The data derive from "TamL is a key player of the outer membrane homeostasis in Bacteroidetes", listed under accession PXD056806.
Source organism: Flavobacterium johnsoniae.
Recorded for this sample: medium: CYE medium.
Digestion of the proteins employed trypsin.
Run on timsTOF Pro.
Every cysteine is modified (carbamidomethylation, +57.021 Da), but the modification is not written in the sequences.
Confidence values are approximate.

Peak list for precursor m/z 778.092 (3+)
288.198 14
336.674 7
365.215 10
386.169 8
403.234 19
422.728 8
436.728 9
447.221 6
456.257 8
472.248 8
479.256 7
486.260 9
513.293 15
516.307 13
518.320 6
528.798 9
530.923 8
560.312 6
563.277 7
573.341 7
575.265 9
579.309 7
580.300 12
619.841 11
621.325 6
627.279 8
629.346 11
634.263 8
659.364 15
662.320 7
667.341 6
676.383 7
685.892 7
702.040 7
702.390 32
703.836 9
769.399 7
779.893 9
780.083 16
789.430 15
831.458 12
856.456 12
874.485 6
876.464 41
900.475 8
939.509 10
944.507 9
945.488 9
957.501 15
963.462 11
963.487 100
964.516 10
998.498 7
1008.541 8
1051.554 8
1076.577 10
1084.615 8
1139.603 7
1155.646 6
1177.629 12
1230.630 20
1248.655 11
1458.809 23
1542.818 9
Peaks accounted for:
y2 +IR	288.198
y3 +D	403.234
y4 +L	516.307
y5 +W	702.390
y6 +S	789.430
y7 +S	876.464
y8 +S	963.487
y9 +I	1076.577
y10 +T	1177.629
y11 +A	1248.655
y13 +PI	1458.809
b6	659.364
b10	1084.615
b11 +A	1155.646
y8-H2O	945.488
y10-H2O++	580.300
y11-H2O	1230.630
y18-NH3++	1008.541
y19-H2O++	1051.554
b8-H2O	856.456
Candidate: IVSPVYTNPIATISSSWLDIR
Conf.: 99%
Modifications: none
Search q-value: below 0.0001
Protein match: Susd and RagB outer membrane lipoprotein (SAMN05444388_10227, A0A1M5IBB6)
Organism: Flavobacterium johnsoniae
Precursor neutral mass: 2331.254 Da
Residues the ladder does not order: I1-Y6, T7-N8, P9-I10, I20-R21